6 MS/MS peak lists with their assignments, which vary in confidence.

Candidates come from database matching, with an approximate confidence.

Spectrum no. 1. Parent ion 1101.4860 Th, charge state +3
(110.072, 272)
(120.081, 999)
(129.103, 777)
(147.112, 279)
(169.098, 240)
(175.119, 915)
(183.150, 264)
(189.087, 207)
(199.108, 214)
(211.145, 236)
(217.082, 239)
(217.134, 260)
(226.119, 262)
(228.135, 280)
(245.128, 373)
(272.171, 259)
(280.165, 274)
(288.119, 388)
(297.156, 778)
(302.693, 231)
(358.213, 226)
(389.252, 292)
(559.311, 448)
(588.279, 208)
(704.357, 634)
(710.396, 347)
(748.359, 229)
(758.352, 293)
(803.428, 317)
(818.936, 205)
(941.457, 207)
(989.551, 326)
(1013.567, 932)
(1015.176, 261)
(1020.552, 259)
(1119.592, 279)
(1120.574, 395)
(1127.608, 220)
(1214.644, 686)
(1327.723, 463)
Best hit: SEAIASSRNS(+79.97)PLSM(+15.99)LS(+79.97)PKDDVETNFAFGR - outside chance; alternatively SEAIAS(+79.97)SRNS(+79.97)PLSM(+15.99)LSPKDDVETNFAFGR - outside chance; alternatively SEAIAS(+79.97)SRNSPLSM(+15.99)LS(+79.97)PKDDVETNFAFGR - outside chance; alternatively SEAIASS(+79.97)RNS(+79.97)PLSM(+15.99)LSPKDDVETNFAFGR - outside chance
Localization is not certain.
Annotated peaks for the first candidate: 175.119 y1, 748.359 y13(2+), 217.082 b2, 288.119 b3, 189.087 a2, 120.081 immonium F

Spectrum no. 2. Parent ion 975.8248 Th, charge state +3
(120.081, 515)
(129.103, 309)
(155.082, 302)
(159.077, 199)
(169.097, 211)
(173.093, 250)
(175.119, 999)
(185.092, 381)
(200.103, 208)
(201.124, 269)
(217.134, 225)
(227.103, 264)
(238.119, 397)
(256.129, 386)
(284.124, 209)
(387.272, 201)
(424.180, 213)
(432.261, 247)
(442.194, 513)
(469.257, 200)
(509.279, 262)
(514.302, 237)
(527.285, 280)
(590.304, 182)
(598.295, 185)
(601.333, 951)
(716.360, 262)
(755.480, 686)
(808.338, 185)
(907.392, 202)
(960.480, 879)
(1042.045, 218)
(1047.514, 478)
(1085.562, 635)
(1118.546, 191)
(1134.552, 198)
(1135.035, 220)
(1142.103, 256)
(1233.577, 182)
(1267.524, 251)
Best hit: LGTTTAISSAASSPTSETRPSS(+79.97)PLLSGLR - uncertain; alternatively LGTTTAISSAASS(+79.97)PTSETRPSSPLLSGLR - outside chance; alternatively LGTTTAISSAASSPTSETRPS(+79.97)SPLLSGLR - outside chance; alternatively LGTTTAISSAASSPTS(+79.97)ETRPSSPLLSGLR - outside chance
Localization is not certain.
Annotated peaks for the first candidate: 175.119 y1, 432.261 y4, 755.480 y7, 1047.514 y20(2+), 1134.552 y22(2+), 1042.045 y21-H3PO4(2+), 1085.562 y22-H3PO4(2+), 1142.103 y23-H3PO4(2+), 527.285 b6-H2O

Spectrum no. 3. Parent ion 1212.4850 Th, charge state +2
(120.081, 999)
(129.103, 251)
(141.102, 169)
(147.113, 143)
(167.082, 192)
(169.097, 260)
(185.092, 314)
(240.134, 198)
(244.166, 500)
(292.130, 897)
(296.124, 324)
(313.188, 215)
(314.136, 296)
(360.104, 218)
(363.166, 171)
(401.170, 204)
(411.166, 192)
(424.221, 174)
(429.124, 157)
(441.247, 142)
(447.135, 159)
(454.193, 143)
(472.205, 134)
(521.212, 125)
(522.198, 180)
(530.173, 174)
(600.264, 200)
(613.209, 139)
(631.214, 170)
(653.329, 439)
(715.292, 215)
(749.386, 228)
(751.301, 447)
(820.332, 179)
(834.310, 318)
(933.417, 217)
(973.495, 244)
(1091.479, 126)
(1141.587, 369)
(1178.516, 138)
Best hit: SGFAPSESAQDASSALS(+79.97)PDQS(+79.97)PK - secure
Annotated peaks: 147.113 y1, 244.166 y2, 411.166 y3, 751.301 y6, 292.130 b3, 363.166 b4, 129.103 y1-H2O, 313.188 y3-H3PO4, 441.247 y4-H3PO4, 521.212 y4-H2O, 522.198 y4-NH3, 653.329 y6-H3PO4, 820.332 y7-H3PO4, 933.417 y8-H3PO4, 1091.479 y10-H3PO4, 1178.516 y11-H3PO4, 141.102 internal-AP-CO, 167.082 internal-PS-H2O, 169.097 internal-AP, 185.092 internal-PS, 296.124 internal-PSE-H2O, 314.136 internal-PSE, 401.170 internal-PSES, 472.205 internal-PSESA, 600.264 internal-PSESAQ, 120.081 immonium F

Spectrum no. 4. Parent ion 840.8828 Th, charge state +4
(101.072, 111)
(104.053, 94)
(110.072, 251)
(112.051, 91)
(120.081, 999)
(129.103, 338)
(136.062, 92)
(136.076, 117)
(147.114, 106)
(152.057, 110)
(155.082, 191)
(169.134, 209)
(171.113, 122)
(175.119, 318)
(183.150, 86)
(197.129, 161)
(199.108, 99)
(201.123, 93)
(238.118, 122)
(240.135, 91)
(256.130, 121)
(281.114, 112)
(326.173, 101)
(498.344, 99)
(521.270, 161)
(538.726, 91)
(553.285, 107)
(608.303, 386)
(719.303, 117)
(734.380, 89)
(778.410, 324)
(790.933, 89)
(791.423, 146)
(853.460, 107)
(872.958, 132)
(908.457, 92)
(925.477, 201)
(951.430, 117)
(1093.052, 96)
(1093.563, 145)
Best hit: KLS(+79.97)VSHNDDVFDMSPGTPVSNQFGISGSTTR - outside chance; alternatively KLSVS(+79.97)HNDDVFDMSPGTPVSNQFGISGSTTR - outside chance; alternatively KLSVSHNDDVFDMS(+79.97)PGTPVSNQFGISGSTTR - outside chance
Localization is not certain.
Annotated peaks for the first candidate: 175.119 y1, 521.270 y5, 608.303 y6, 778.410 y8, 925.477 y9, 538.726 b9(2+), 719.303 b12(2+), 908.457 y9-NH3, 155.082 internal-PG, 169.134 internal-PV-CO, 171.113 internal-GI, 197.129 internal-PV, 199.108 internal-TP, 201.123 internal-IS, 238.118 internal-PGT-H2O, 256.130 internal-PGT, 101.072 immonium Q, 104.053 immonium M, 110.072 immonium H, 120.081 immonium F

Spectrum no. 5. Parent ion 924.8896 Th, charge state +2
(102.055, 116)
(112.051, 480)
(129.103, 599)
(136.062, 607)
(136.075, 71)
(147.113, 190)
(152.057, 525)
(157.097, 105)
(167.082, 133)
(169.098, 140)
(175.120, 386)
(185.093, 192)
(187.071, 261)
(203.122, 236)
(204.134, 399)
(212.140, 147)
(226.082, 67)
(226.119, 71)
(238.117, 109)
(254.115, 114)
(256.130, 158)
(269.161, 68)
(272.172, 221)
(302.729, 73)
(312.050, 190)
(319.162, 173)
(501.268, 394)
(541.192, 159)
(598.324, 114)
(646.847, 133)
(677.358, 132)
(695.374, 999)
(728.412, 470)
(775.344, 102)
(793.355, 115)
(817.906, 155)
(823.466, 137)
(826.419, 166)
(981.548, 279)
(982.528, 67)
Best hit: ADS(+79.97)SSELGTKPPS(+79.97)LDGK - outside chance; alternatively ADSSS(+79.97)ELGTKPPS(+79.97)LDGK - outside chance; alternatively ADSS(+79.97)SELGTKPPS(+79.97)LDGK - outside chance
Localization is not certain.
Annotated peaks for the first candidate: 147.113 y1, 204.134 y2, 319.162 y3, 793.355 y7, 187.071 b2, 129.103 y1-H2O, 501.268 y5-H3PO4, 598.324 y6-H3PO4, 695.374 y7-H3PO4, 775.344 y7-H2O, 823.466 y8-H3PO4, 981.548 y10-H3PO4, 102.055 immonium E

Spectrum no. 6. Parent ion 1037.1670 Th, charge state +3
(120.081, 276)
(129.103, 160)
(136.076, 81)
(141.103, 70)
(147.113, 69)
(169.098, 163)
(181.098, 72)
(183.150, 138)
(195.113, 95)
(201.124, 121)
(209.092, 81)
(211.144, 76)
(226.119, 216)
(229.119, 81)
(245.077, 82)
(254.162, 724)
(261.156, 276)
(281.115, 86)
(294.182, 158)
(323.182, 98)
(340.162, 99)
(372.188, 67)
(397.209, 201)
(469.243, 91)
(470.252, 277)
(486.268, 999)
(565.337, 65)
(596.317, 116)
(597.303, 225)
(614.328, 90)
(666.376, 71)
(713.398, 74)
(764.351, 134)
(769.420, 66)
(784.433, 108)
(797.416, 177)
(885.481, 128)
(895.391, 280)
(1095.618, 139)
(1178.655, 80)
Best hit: RPS(+79.97)FPVMPALDENSIVT(+79.97)PLTAVQPQNK - probable; alternatively RPS(+79.97)FPVMPALDENS(+79.97)IVTPLTAVQPQNK - outside chance
Localization is not certain.
Annotated peaks for the first candidate: 147.113 y1, 261.156 y2, 195.113 y3(2+), 486.268 y4, 614.328 y5, 713.398 y6, 784.433 y7, 885.481 y8, 1095.618 y10, 254.162 b2, 764.351 b6, 895.391 b7, 129.103 y1-H2O, 372.188 y3-NH3, 469.243 y4-NH3, 597.303 y5-NH3, 1178.655 y11-H3PO4, 323.182 b3-H3PO4, 470.252 b4-H3PO4, 666.376 b6-H3PO4, 797.416 b7-H3PO4, 141.103 internal-PA-CO, 169.098 internal-PA, 183.150 internal-PL-CO, 201.124 internal-SI, 211.144 internal-PL, 226.119 internal-QP, 229.119 internal-LD, 245.077 internal-DE, 340.162 internal-PQN, 397.209 internal-PALD, 120.081 immonium F

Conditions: The biological source of the sample is Neurospora crassa. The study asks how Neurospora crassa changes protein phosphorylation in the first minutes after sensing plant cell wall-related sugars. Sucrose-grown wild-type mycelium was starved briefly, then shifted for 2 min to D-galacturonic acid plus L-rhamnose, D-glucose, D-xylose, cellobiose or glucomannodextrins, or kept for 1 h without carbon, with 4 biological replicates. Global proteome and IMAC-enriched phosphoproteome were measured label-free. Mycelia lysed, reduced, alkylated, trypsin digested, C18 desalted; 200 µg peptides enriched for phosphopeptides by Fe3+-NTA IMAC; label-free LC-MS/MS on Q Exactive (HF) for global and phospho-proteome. The protease used was trypsin.